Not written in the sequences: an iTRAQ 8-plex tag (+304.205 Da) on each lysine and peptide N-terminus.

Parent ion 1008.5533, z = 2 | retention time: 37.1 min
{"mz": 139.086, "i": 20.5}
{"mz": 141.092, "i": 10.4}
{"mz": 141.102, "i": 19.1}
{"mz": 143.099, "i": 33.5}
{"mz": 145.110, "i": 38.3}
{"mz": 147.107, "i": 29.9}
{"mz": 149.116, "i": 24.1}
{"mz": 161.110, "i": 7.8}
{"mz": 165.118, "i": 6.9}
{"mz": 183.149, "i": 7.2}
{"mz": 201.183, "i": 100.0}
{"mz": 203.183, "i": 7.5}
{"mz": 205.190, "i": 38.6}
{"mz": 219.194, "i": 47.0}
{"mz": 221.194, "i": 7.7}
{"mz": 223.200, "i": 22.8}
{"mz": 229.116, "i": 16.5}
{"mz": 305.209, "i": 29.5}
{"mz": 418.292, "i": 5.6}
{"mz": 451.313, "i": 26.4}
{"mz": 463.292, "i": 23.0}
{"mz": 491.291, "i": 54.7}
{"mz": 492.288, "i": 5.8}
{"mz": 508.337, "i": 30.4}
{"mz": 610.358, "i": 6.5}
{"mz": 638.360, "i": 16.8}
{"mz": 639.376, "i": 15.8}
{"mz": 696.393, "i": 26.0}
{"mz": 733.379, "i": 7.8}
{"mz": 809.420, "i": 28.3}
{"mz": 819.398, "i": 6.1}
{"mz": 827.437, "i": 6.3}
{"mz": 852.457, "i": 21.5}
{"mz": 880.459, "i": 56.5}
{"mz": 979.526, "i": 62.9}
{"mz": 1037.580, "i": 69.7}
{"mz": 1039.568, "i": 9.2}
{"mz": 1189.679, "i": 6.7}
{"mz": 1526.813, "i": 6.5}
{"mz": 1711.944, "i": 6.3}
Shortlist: {"WFGNAVPLMGMGK": "near certain"}
Molecular formula: C79[13C]14H146N22[15N]2O21S2
Calculated monoisotopic mass: 2015.0946 Da
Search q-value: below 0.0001
From protein: NADH dehydrogenase [ubiquinone] 1 alpha subcomplex subunit 9, mitochondrial (A0A3Q1EFK6)
Taxon: Acanthochromis polyacanthus
Peaks accounted for: 305.209 intact tag | 451.313 y1+ | 463.292 a1+ | 491.291 b1+ | 508.337 y2+ | 610.358 a2+ | 638.360 b2+ | 639.376 y3+ | 696.393 y4+ | 809.420 b4+ | 827.437 y5+ | 852.457 a5+ | 880.459 b5+ | 979.526 b6+ | 1037.580 y7+ | 1189.679 b8+

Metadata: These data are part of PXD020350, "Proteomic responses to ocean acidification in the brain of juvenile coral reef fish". Species: Acanthochromis polyacanthus. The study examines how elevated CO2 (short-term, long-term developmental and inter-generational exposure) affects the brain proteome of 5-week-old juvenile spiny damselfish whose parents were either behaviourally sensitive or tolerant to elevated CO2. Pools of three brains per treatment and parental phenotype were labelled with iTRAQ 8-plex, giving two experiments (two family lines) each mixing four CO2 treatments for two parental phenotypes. Sample details: material: whole brain; time: juvenile, 5 weeks old; extract: protein, tryptic peptides, SCX fractionated; mixed channels: control and elevated CO2 (short-term, long-term, inter-generational) for sensitive and tolerant parental phenotypes. Peptides were generated by digestion with trypsin. The mass spectrometer used for acquisition was Q Exactive HF.